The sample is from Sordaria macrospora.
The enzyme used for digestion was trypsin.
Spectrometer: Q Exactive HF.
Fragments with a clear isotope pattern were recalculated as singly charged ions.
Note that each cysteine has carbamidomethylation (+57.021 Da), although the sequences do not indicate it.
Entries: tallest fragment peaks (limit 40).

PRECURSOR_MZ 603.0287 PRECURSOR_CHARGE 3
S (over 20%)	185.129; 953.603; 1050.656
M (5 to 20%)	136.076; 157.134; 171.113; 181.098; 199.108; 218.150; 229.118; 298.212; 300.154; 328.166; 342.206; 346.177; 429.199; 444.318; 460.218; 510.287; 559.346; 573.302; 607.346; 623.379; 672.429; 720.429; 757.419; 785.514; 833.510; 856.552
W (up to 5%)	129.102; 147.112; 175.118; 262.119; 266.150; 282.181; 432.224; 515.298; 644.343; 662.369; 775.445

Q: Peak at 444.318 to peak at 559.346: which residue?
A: A gap of 115.028 fits aspartate (D), residue mass 115.027.

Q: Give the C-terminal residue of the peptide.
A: Residue: lysine (K).

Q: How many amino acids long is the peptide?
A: The peptide is 17 residues long.

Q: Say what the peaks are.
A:
- y1-18, 129.102
- y1, 147.112
- a2, 157.134
- int(PT-28), 171.113
- int(PT-18), 181.098
- b2, 185.129
- int(PT), 199.108
- y2, 218.150
- int(ID), 229.118
- int(FN), 262.119
- int(PPA), 266.150
- int(ALP), 282.181
- b3, 298.212
- int(PTF-18), 328.166
- int(PTF), 346.177
- y4, 444.318
- int(PTFN), 460.218
- y5, 559.346
- int(PPALID), 607.346
- int(PALIDL), 623.379
- y6, 672.429
- b7, 757.419
- y7, 785.514
- y8, 856.552
- y9, 953.603
- y10, 1050.656

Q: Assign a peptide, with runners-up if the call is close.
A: IALPTFNPPALIDLIAK, 99%